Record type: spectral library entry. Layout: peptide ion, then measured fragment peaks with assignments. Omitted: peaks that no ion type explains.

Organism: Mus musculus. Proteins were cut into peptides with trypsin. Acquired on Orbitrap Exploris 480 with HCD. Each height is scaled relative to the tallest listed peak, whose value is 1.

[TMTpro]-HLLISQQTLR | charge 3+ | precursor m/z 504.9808
#1 peak(158.094, 0.115) y1-NH3
#2 peak(175.120, 0.386) y1
#3 peak(215.141, 0.053) internal TL
#4 peak(216.100, 0.076) internal SQ
#5 peak(221.642, 0.280) b1(2+)
#6 peak(278.185, 0.162) b2(2+)
#7 peak(305.216, 0.163) cleaved tag
#8 peak(414.281, 0.197) a1
#9 peak(442.277, 1.000) b1
#10 peak(517.313, 0.073) y4
#11 peak(555.362, 0.352) b2
#12 peak(645.371, 0.125) y5
#13 peak(668.445, 0.087) b3
#14 peak(732.404, 0.528) y6
#15 peak(827.478, 0.052) y7-H2O
#16 peak(845.489, 0.189) y7
#17 peak(958.573, 0.088) y8
#18 peak(959.580, 0.093) y8+i
Estimated probability: 99%

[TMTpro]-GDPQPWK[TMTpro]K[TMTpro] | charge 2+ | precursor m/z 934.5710
#1 peak(226.120, 0.082) internal PQ
#2 peak(305.216, 0.151) cleaved tag
#3 peak(451.323, 0.249) y1
#4 peak(477.266, 1.000) b2
#5 peak(583.884, 0.273) y4(2+)
#6 peak(674.384, 0.098) a4
#7 peak(696.440, 0.206) y6(2+)
#8 peak(702.379, 0.274) b4
#9 peak(709.411, 0.057) b7(2+)
#10 peak(716.446, 0.105) internal PWK[TMTpro]
#11 peak(883.629, 0.230) y2
#12 peak(941.562, 0.106) internal PQPWK[TMTpro]
#13 peak(985.516, 0.104) b6
#14 peak(1166.764, 0.741) y4
#15 peak(1391.878, 0.560) y6
Estimated probability: 85%

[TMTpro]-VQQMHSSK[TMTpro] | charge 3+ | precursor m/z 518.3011
#1 peak(225.100, 0.089) internal HS
#2 peak(241.114, 0.051) internal MH-CO
#3 peak(257.127, 0.055) internal QQ
#4 peak(269.109, 0.060) internal MH
#5 peak(305.216, 0.177) cleaved tag
#6 peak(372.722, 0.122) y4-H2O(2+)
#7 peak(376.290, 0.086) a1
#8 peak(381.728, 0.102) y4(2+)
#9 peak(404.286, 0.519) b1
#10 peak(451.323, 0.239) y1
#11 peak(464.756, 0.084) b5(2+)
#12 peak(499.267, 0.057) b6-H2O(2+)
#13 peak(508.273, 0.076) b6(2+)
#14 peak(532.345, 0.676) b2
#15 peak(538.356, 0.476) y2
#16 peak(607.379, 0.078) y3-H2O
#17 peak(625.388, 0.874) y3
#18 peak(632.409, 0.132) a3
#19 peak(660.404, 1.000) b3
#20 peak(762.448, 0.387) y4
#21 peak(791.446, 0.487) b4
#22 peak(893.494, 0.080) y5
Estimated probability: 99%

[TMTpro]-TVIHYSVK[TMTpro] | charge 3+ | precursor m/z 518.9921
#1 peak(136.076, 0.151) Imm-Y
#2 peak(223.109, 0.016) internal YS-CO
#3 peak(251.105, 0.019) internal YS
#4 peak(273.136, 0.061) internal HY-CO
#5 peak(301.131, 0.055) internal HY
#6 peak(305.216, 0.051) cleaved tag
#7 peak(378.243, 0.173) b4(2+)
#8 peak(406.264, 0.185) b1
#9 peak(414.216, 0.015) internal IHY
#10 peak(451.323, 0.293) y1
#11 peak(459.775, 0.026) b5(2+)
#12 peak(469.278, 0.031) y5(2+)
#13 peak(477.339, 0.071) a2
#14 peak(487.323, 0.075) b2-H2O
#15 peak(494.286, 0.045) b6-H2O(2+)
#16 peak(503.291, 0.046) b6(2+)
#17 peak(505.333, 0.615) b2
#18 peak(550.392, 0.138) y2
#19 peak(590.423, 0.132) a3
#20 peak(618.418, 1.000) b3
#21 peak(637.424, 0.406) y3
#22 peak(727.485, 0.028) a4
#23 peak(755.478, 0.061) b4
#24 peak(782.478, 0.027) y4-H2O
#25 peak(800.489, 0.243) y4
#26 peak(918.543, 0.017) b5
#27 peak(937.550, 0.032) y5
Estimated probability: 99%